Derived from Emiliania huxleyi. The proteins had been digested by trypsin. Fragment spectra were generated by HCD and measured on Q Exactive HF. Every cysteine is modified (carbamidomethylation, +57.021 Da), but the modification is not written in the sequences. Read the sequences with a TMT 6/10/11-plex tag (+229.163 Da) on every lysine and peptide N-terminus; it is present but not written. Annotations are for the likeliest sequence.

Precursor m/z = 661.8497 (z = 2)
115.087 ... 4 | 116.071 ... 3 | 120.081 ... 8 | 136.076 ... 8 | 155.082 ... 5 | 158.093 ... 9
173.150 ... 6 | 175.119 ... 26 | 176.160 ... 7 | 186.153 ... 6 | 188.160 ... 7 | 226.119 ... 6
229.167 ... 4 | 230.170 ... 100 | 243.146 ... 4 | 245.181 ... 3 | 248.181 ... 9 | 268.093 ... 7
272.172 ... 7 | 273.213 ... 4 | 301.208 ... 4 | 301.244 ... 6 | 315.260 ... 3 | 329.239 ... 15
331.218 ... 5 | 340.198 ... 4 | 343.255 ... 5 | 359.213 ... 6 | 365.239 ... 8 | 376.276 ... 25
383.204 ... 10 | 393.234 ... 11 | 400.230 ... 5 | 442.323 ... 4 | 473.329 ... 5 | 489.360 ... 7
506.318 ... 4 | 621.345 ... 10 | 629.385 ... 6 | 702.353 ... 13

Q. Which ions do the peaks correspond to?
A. y1 = 175.119 | y4 = 400.230 | y8 = 702.353 | b1 = 393.234 | b2 = 506.318 | b3 = 621.345 | y1-NH3 = 158.093 | y4-NH3 = 383.204 | a1 = 365.239 | internal PGA = 226.119 | imm Y = 136.076 | whole tag = 230.170

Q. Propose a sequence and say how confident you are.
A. YLDGSASPGAR - 0.99

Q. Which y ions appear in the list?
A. y1, y4 and y8.